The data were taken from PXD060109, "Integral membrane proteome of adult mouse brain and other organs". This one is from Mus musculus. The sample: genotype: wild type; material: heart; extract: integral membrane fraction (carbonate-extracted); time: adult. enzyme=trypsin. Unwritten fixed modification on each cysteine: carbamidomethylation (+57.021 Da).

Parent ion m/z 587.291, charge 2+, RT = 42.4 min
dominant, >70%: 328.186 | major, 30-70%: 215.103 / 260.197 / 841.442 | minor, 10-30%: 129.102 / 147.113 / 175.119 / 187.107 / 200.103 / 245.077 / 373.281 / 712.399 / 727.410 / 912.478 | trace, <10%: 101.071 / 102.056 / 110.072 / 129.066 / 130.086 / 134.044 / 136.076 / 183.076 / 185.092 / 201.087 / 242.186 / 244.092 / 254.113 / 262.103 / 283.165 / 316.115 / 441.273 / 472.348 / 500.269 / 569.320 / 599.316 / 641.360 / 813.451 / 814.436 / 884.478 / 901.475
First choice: IERELAEAQD
Confidence: confident
Modifications: none
Calculated monoisotopic mass: 1172.5673 Da
Matched intensity: 25%
From protein: ATP synthase F(0) complex subunit e, mitochondrial (Atp5me, Q06185)
Location: 57-66
Taxon: Mus musculus
Precursor neutral mass: 1172.567 Da
Residues whose order the peaks leave open: I1-L5
Fragment ions: 841.442 is b7, 912.478 is b8, 712.399 is b6, 245.077 is y2-NH3, 244.092 is y2-H2O, 101.071 is imm(Q), 884.478 is a8, 102.056 is imm(E), 262.103 is y2, 641.360 is b5, 316.115 is y3-NH3, 134.044 is y1